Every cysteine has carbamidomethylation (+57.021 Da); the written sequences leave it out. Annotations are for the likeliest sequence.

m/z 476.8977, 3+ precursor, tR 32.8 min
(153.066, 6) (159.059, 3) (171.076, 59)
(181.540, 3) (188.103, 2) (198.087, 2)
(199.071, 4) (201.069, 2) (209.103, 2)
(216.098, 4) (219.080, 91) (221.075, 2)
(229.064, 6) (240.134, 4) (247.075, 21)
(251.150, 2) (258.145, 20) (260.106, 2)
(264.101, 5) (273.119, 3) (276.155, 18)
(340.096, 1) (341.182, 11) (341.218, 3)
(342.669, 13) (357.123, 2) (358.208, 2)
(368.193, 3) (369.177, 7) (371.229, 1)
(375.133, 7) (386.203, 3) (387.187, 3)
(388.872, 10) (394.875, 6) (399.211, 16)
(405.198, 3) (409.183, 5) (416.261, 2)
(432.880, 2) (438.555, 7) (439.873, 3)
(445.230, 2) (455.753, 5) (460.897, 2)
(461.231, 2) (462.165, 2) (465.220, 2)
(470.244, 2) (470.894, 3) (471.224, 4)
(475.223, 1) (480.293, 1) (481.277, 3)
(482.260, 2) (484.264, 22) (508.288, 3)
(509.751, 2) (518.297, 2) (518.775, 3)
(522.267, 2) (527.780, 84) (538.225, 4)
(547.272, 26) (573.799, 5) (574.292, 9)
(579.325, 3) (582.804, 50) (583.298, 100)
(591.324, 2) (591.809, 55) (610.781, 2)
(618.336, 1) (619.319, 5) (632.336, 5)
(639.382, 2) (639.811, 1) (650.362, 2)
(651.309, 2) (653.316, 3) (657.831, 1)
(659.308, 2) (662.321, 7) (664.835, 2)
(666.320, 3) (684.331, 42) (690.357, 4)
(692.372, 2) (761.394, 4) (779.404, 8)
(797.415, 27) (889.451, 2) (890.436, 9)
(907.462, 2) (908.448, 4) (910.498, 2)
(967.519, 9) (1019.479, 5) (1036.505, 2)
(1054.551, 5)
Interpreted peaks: internal QS-28 188.10, internal QS-18 198.09, internal HA 209.10, internal QS 216.10, a2 219.08, b2-18 229.06, b2 247.08, internal IH 251.15, y2-18 258.15, internal MQ 260.11, internal QSG 273.12, y2 276.16, y6^2 342.67, b3-18 357.12, internal SGII 371.23, b3 375.13, internal QSGI 386.20, y3-18 387.19, y11^3 394.88, y7^2 399.21, y3 405.20, internal HAAE 409.18, y12^3 438.56, y8^2 455.75, b4 462.17, precursor-18^3 470.89, precursor-17^3 471.22, y9^2 484.26, y10-18^2 518.78, y10^2 527.78, y5 547.27, y11-18^2 582.80, y11-17^2 583.30, y11^2 591.81, y6-18 666.32, y6 684.33, y7-18 779.40, y7 797.42, y8 910.50, y9 967.52, y10 1054.55
Sequences that fit:
  DMQSGIIHAAEEK (0.99)
Mods: none
Monoisotopic mass: 1427.6715 Da
Error: -0.1 ppm
Backbone bonds with an ion: 10 of 12
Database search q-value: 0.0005
Protein match: 26S proteasome non-ATPase regulatory subunit 11 (PSMD11, O00231)
Protein's organism: Homo sapiens
Precursor neutral mass: 1427.671 Da
Residues the ladder does not order: E12-K13

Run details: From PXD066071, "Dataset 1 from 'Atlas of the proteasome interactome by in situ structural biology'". Sample from Homo sapiens. Sample details: treatment: in situ SDA crosslinking with UV; fraction: SEC fraction 10. Proteins were subjected to digestion with trypsin. Instrument: Orbitrap Eclipse.